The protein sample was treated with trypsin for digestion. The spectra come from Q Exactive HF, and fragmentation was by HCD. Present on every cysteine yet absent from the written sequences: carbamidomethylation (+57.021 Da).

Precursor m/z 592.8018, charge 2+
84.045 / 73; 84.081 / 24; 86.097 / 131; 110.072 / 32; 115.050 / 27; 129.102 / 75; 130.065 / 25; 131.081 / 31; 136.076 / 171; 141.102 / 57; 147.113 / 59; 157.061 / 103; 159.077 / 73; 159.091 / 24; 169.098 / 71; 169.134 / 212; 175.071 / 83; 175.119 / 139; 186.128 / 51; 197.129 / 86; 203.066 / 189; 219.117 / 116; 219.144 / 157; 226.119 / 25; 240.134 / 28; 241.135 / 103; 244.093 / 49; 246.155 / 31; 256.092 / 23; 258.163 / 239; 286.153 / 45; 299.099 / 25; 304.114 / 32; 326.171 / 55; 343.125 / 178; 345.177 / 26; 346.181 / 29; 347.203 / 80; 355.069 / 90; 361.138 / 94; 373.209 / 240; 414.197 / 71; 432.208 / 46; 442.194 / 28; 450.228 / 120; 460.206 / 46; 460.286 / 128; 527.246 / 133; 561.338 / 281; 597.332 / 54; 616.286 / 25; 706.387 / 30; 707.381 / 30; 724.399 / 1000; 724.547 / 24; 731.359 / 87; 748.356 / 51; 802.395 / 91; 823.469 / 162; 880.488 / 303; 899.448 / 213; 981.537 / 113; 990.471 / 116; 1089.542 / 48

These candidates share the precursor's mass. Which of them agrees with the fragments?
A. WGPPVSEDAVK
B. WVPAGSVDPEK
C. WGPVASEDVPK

Selected: B, WVPAGSVDPEK.

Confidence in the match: good, 90%
Explained peaks:
84.045 E-H2O immonium
84.081 K-NH3 immonium
129.102 y1-H2O+
147.113 y1+
159.091 W immonium
258.163 a2+
286.153 b2+
373.209 y3+
450.228 y9++
731.359 y7+
802.395 y8+
899.448 y9+
Likely co-fragmented peptide: SDTGVYTLTAR (2+), giving y1+ 175.119, b2+ 203.066, y2+ 246.155, b3+ 304.114, y3+ 347.203, b4+ 361.138, b5+ 460.206, y4+ 460.286, y5+ 561.338, y6+ 724.399, y7+ 823.469, y8+ 880.488, y9+ 981.537